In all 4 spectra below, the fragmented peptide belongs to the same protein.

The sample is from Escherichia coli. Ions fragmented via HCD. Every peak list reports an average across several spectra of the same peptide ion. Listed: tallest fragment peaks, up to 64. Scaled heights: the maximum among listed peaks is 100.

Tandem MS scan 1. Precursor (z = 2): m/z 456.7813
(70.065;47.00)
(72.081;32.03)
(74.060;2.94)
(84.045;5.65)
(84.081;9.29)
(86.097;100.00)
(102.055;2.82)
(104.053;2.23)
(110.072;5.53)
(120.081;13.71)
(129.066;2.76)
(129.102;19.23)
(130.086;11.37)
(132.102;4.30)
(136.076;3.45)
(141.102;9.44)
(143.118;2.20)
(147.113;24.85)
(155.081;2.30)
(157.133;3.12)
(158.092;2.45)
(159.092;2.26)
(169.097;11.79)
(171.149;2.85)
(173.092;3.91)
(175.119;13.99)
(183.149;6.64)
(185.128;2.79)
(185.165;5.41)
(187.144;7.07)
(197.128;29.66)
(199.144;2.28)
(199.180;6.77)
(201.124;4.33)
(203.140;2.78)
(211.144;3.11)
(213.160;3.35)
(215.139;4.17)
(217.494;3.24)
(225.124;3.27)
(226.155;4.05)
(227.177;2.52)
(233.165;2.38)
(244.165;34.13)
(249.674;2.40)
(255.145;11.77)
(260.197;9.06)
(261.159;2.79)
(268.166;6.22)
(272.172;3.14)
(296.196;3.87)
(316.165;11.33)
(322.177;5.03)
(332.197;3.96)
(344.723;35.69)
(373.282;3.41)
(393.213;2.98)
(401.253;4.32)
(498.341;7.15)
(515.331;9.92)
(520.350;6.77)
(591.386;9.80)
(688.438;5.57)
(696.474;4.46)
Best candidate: E[Glu->pyro-Glu]LPAFIIK 99%
Marked peaks:
(70.065;47.00) [P immonium]
(72.081;32.03) [?]
(74.060;2.94) [?]
(84.045;5.65) [a1]
(84.081;9.29) [K-NH3 immonium]
(86.097;100.00) [L/I immonium]
(102.055;2.82) [?]
(104.053;2.23) [?]
(110.072;5.53) [?]
(120.081;13.71) [F immonium]
(129.066;2.76) [?]
(129.102;19.23) [y1-H2O]
(130.086;11.37) [y1-NH3]
(132.102;4.30) [?]
(136.076;3.45) [?]
(141.102;9.44) [int(PA-CO)]
(143.118;2.20) [?]
(147.113;24.85) [y1]
(155.081;2.30) [?]
(157.133;3.12) [?]
(158.092;2.45) [?]
(159.092;2.26) [?]
(169.097;11.79) [int(PA)]
(171.149;2.85) [?]
(173.092;3.91) [?]
(175.119;13.99) [?]
(183.149;6.64) [int(LP-CO)]
(185.128;2.79) [?]
(185.165;5.41) [?]
(187.144;7.07) [?]
(197.128;29.66) [a2]
(199.144;2.28) [?]
(199.180;6.77) [int(II-CO)]
(201.124;4.33) [?]
(203.140;2.78) [?]
(211.144;3.11) [int(LP)]
(213.160;3.35) [?]
(215.139;4.17) [?]
(217.494;3.24) [?]
(225.124;3.27) [b2]
(226.155;4.05) [?]
(227.177;2.52) [int(II)]
(233.165;2.38) [int(FI-CO)]
(244.165;34.13) [?]
(249.674;2.40) [?]
(255.145;11.77) [?]
(260.197;9.06) [y2]
(261.159;2.79) [int(FI)]
(268.166;6.22) [?]
(272.172;3.14) [?]
(296.196;3.87) [y5 2+]
(316.165;11.33) [int(PAF)]
(322.177;5.03) [b3]
(332.197;3.96) [int(AFI)]
(344.723;35.69) [y6 2+]
(373.282;3.41) [y3]
(393.213;2.98) [b4]
(401.253;4.32) [?]
(498.341;7.15) [?]
(515.331;9.92) [?]
(520.350;6.77) [y4]
(591.386;9.80) [y5]
(688.438;5.57) [y6]
(696.474;4.46) [?]

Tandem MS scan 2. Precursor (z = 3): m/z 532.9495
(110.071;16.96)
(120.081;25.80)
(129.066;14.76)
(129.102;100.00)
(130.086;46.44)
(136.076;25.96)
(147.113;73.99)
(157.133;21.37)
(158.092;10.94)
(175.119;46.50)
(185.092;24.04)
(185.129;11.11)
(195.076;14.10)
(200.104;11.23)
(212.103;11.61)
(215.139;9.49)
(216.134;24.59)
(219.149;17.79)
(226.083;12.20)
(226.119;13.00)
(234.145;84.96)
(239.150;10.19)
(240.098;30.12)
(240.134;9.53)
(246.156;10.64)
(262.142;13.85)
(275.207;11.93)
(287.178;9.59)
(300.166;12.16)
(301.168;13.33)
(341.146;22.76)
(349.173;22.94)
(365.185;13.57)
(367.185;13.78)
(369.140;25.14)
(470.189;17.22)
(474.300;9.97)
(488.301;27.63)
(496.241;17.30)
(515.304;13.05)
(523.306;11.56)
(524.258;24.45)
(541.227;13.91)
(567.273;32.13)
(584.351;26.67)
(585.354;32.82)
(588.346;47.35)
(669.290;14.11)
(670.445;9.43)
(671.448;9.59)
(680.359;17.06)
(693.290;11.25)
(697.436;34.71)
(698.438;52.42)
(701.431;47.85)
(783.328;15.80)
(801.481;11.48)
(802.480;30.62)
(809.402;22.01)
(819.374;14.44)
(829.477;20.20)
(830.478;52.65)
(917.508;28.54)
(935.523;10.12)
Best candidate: DPQEAQNIINAQKK 99%
Marked peaks:
(110.071;16.96) [?]
(120.081;25.80) [?]
(129.066;14.76) [?]
(129.102;100.00) [y1-H2O]
(130.086;46.44) [y1-NH3]
(136.076;25.96) [?]
(147.113;73.99) [y1]
(157.133;21.37) [?]
(158.092;10.94) [?]
(175.119;46.50) [?]
(185.092;24.04) [a2]
(185.129;11.11) [?]
(195.076;14.10) [b2-H2O]
(200.104;11.23) [?]
(212.103;11.61) [?]
(215.139;9.49) [?]
(216.134;24.59) [?]
(219.149;17.79) [?]
(226.083;12.20) [?]
(226.119;13.00) [?]
(234.145;84.96) [?]
(239.150;10.19) [?]
(240.098;30.12) [?]
(240.134;9.53) [?]
(246.156;10.64) [?]
(262.142;13.85) [?]
(275.207;11.93) [y2]
(287.178;9.59) [?]
(300.166;12.16) [?]
(301.168;13.33) [?]
(341.146;22.76) [b3]
(349.173;22.94) [?]
(365.185;13.57) [?]
(367.185;13.78) [?]
(369.140;25.14) [?]
(470.189;17.22) [b4]
(474.300;9.97) [y4]
(488.301;27.63) [?]
(496.241;17.30) [?]
(515.304;13.05) [?]
(523.306;11.56) [?]
(524.258;24.45) [?]
(541.227;13.91) [b5]
(567.273;32.13) [?]
(584.351;26.67) [?]
(585.354;32.82) [?]
(588.346;47.35) [y5]
(669.290;14.11) [b6]
(670.445;9.43) [?]
(671.448;9.59) [?]
(680.359;17.06) [?]
(693.290;11.25) [?]
(697.436;34.71) [?]
(698.438;52.42) [?]
(701.431;47.85) [y6]
(783.328;15.80) [b7]
(801.481;11.48) [?]
(802.480;30.62) [?]
(809.402;22.01) [?]
(819.374;14.44) [?]
(829.477;20.20) [?]
(830.478;52.65) [?]
(917.508;28.54) [?]
(935.523;10.12) [?]

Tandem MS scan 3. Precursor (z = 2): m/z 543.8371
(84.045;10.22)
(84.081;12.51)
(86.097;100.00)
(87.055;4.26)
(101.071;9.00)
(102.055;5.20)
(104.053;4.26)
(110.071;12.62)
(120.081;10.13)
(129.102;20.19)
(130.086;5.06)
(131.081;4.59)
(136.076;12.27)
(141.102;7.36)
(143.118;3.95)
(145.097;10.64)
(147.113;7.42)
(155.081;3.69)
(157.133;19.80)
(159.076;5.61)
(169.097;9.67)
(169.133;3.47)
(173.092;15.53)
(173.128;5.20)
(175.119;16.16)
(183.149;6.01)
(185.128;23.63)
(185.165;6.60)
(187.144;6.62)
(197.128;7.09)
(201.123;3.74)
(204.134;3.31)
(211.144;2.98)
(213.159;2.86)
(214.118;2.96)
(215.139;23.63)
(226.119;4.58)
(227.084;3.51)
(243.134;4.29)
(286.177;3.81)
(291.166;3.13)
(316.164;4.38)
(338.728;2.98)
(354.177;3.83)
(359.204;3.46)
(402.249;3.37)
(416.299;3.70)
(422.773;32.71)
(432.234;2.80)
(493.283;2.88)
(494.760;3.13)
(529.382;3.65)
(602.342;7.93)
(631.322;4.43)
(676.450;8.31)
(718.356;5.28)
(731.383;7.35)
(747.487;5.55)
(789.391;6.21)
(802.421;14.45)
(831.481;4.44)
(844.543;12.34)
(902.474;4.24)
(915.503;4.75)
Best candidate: ELPAFIIKR 99%
Marked peaks:
(84.045;10.22) [E-H2O immonium]
(84.081;12.51) [K-NH3 immonium]
(86.097;100.00) [L/I immonium]
(87.055;4.26) [?]
(101.071;9.00) [?]
(102.055;5.20) [a1]
(104.053;4.26) [?]
(110.071;12.62) [?]
(120.081;10.13) [F immonium]
(129.102;20.19) [?]
(130.086;5.06) [?]
(131.081;4.59) [?]
(136.076;12.27) [?]
(141.102;7.36) [int(PA-CO)]
(143.118;3.95) [?]
(145.097;10.64) [?]
(147.113;7.42) [?]
(155.081;3.69) [?]
(157.133;19.80) [?]
(159.076;5.61) [?]
(169.097;9.67) [int(PA)]
(169.133;3.47) [?]
(173.092;15.53) [?]
(173.128;5.20) [?]
(175.119;16.16) [y1]
(183.149;6.01) [int(LP-CO)]
(185.128;23.63) [?]
(185.165;6.60) [?]
(187.144;6.62) [?]
(197.128;7.09) [?]
(201.123;3.74) [?]
(204.134;3.31) [?]
(211.144;2.98) [int(LP)]
(213.159;2.86) [?]
(214.118;2.96) [?]
(215.139;23.63) [a2]
(226.119;4.58) [?]
(227.084;3.51) [?]
(243.134;4.29) [b2]
(286.177;3.81) [?]
(291.166;3.13) [?]
(316.164;4.38) [int(PAF)]
(338.728;2.98) [y5 2+]
(354.177;3.83) [?]
(359.204;3.46) [?]
(402.249;3.37) [?]
(416.299;3.70) [y3]
(422.773;32.71) [y7 2+]
(432.234;2.80) [?]
(493.283;2.88) [?]
(494.760;3.13) [?]
(529.382;3.65) [y4]
(602.342;7.93) [?]
(631.322;4.43) [?]
(676.450;8.31) [y5]
(718.356;5.28) [?]
(731.383;7.35) [?]
(747.487;5.55) [y6]
(789.391;6.21) [?]
(802.421;14.45) [?]
(831.481;4.44) [?]
(844.543;12.34) [y7]
(902.474;4.24) [?]
(915.503;4.75) [?]

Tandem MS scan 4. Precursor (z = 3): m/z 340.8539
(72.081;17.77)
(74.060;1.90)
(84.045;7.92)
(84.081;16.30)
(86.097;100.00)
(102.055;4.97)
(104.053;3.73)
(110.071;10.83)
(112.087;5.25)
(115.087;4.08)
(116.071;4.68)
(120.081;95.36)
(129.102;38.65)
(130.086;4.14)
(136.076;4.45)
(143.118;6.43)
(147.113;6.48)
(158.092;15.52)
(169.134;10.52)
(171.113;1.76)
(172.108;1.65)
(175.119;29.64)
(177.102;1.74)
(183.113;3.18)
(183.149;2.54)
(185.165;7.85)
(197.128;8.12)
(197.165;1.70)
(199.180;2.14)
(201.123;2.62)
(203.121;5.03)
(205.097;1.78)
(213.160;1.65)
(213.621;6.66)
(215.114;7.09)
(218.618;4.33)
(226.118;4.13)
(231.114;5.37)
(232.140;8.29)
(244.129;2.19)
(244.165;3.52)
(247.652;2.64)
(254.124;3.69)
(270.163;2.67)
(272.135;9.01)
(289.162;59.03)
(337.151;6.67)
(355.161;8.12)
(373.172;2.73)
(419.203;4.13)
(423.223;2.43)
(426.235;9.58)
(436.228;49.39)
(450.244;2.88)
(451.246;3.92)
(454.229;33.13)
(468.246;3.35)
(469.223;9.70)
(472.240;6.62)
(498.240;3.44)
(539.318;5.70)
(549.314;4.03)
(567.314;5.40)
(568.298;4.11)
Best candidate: EDKVIFGGR 99%
Marked peaks:
(72.081;17.77) [V immonium]
(74.060;1.90) [?]
(84.045;7.92) [E-H2O immonium]
(84.081;16.30) [K-NH3 immonium]
(86.097;100.00) [L/I immonium]
(102.055;4.97) [a1]
(104.053;3.73) [?]
(110.071;10.83) [?]
(112.087;5.25) [R-NH3 immonium]
(115.087;4.08) [?]
(116.071;4.68) [?]
(120.081;95.36) [F immonium]
(129.102;38.65) [?]
(130.086;4.14) [?]
(136.076;4.45) [?]
(143.118;6.43) [?]
(147.113;6.48) [?]
(158.092;15.52) [y1-NH3]
(169.134;10.52) [?]
(171.113;1.76) [?]
(172.108;1.65) [?]
(175.119;29.64) [y1]
(177.102;1.74) [int(FG-CO)]
(183.113;3.18) [?]
(183.149;2.54) [?]
(185.165;7.85) [int(VI-CO)]
(197.128;8.12) [?]
(197.165;1.70) [?]
(199.180;2.14) [?]
(201.123;2.62) [?]
(203.121;5.03) [?]
(205.097;1.78) [int(FG)]
(213.160;1.65) [int(VI)]
(213.621;6.66) [?]
(215.114;7.09) [y2-NH3]
(218.618;4.33) [y4 2+]
(226.118;4.13) [?]
(231.114;5.37) [?]
(232.140;8.29) [y2]
(244.129;2.19) [int(DK)]
(244.165;3.52) [?]
(247.652;2.64) [?]
(254.124;3.69) [?]
(270.163;2.67) [?]
(272.135;9.01) [y3-NH3]
(289.162;59.03) [y3]
(337.151;6.67) [?]
(355.161;8.12) [b3-H2O]
(373.172;2.73) [b3]
(419.203;4.13) [y4-NH3]
(423.223;2.43) [?]
(426.235;9.58) [?]
(436.228;49.39) [y4]
(450.244;2.88) [?]
(451.246;3.92) [?]
(454.229;33.13) [b4-H2O]
(468.246;3.35) [?]
(469.223;9.70) [?]
(472.240;6.62) [b4]
(498.240;3.44) [?]
(539.318;5.70) [?]
(549.314;4.03) [y5]
(567.314;5.40) [b5-H2O]
(568.298;4.11) [b5-NH3]

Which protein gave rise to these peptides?
UDP-galactopyranose mutase (glf, P37747).

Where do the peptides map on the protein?
DPQEAQNIINAQKK (108-121), ELPAFIIK (162-169), ELPAFIIKR (162-170), EDKVIFGGR (332-340).

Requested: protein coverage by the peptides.
32 of 367 residues (9%).